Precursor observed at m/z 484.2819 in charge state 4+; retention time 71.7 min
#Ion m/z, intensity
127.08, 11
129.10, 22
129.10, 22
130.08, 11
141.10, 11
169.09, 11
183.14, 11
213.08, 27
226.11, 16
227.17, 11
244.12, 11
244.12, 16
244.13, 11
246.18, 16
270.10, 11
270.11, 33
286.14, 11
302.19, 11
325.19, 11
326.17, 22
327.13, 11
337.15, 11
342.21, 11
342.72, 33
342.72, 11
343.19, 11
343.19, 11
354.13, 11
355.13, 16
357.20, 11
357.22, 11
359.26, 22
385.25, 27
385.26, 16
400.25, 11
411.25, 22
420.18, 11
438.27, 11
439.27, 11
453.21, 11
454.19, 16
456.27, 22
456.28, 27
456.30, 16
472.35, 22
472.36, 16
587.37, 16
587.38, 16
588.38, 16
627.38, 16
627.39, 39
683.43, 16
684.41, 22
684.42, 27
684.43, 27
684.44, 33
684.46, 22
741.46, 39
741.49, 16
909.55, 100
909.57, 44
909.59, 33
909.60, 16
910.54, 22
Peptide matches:
- ANGEVVVDKIPAGPDLIVK | 90%
Molecular formula: C87H148N22O27 | Calculated mass: 1933.0884 Da | Error: +5.2 ppm | Bonds covered: 6 of 18 | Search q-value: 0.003 | Source protein: Cytochrome f (petA, P23577) | Location: 230-248 | Precursor neutral mass: 1933.098 Da
Ion assignments:
m/z 129.10: y1-H2O
m/z 246.18: y2
m/z 286.14: internal-GEV
m/z 342.72: y6++
m/z 355.13: b4-NH3
m/z 357.22: internal-DKI
m/z 453.21: b5-H2O
m/z 454.19: b5-NH3
m/z 456.28: internal-VDKI
m/z 472.35: y4
m/z 587.38: y5
m/z 684.43: y6
m/z 741.46: y7
m/z 909.55: y9

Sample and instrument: Species sampled: Chlamydomonas reinhardtii. The protease here was trypsin. Spectra from TripleTOF 5600.